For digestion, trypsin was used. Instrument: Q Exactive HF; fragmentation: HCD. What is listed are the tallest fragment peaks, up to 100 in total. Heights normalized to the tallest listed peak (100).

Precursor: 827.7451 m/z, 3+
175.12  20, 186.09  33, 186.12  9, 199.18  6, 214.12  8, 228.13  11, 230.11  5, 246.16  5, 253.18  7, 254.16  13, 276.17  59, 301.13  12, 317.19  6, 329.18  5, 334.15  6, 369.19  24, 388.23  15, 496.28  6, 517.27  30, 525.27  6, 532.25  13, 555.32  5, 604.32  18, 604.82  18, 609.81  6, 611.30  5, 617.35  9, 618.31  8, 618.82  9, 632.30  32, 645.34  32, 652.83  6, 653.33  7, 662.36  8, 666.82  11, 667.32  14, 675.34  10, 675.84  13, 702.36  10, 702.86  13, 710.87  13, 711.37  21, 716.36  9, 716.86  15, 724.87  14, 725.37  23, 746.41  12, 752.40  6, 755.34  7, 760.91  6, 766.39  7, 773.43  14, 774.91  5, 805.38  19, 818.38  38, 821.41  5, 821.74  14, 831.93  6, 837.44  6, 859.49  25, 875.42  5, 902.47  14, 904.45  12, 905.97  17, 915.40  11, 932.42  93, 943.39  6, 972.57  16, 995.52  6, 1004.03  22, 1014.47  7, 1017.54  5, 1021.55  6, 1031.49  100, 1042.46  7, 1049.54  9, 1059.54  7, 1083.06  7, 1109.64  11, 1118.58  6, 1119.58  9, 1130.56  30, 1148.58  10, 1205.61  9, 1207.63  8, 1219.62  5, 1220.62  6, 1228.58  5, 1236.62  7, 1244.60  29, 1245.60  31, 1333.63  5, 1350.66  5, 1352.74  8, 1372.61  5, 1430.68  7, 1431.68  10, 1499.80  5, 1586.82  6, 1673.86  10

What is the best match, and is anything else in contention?
GQMSAPVHSSFGWHLIELLDTR 0.90

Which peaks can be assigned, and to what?
175.12 y1+
186.09 b2+
276.17 y2+
555.32 y9++
746.41 y6+
755.34 b14++
837.44 y14++
859.49 y7+
905.97 y15++
972.57 y8+
995.52 y17-NH3++
1004.03 y17++
1083.06 y19++
1109.64 y9+
1148.58 y20++
1352.74 y11+
1372.61 b13+
1499.80 y12+
1586.82 y13+
1673.86 y14+

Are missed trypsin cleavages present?
Zero missed sites.

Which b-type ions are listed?
b2, b13 and b14.

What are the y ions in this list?
y1, y2, y6, y7, y8, y9, y11, y12, y13, y14, y15, y17, y19 and y20.